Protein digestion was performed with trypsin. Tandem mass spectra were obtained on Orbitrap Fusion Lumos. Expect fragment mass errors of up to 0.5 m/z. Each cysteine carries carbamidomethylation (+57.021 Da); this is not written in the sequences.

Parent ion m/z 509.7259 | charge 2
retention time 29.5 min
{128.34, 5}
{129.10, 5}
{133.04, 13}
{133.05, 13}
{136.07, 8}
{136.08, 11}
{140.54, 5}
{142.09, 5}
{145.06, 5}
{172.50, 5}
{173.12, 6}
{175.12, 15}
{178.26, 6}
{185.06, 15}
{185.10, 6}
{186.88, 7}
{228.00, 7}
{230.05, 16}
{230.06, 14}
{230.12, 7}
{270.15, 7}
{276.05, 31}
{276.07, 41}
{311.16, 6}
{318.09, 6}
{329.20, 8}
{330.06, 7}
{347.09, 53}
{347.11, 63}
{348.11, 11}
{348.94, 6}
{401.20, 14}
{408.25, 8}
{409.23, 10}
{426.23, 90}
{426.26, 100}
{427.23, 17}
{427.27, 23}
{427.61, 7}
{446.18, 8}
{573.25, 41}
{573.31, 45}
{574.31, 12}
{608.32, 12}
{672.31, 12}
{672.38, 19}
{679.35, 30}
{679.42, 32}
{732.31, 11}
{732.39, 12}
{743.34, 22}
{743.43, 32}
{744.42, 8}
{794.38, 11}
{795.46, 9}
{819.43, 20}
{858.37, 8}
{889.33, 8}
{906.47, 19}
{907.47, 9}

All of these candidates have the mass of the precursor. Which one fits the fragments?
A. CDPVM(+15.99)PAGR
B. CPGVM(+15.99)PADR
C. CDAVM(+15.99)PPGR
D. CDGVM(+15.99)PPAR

C, which is CDAVM(+15.99)PPGR.

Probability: 99%
Peak identities:
a1: 133.04
y1: 175.12
b2: 276.07
y3-H2O: 311.16
y3: 329.20
b3: 347.11
y4-H2O: 408.25
y4-NH3: 409.23
y4: 426.26
y4 M+1: 427.23
b4: 446.18
y5: 573.31
y5 M+1: 574.31
y6: 672.38
y7: 743.43
y7 M+1: 744.42
y8: 858.37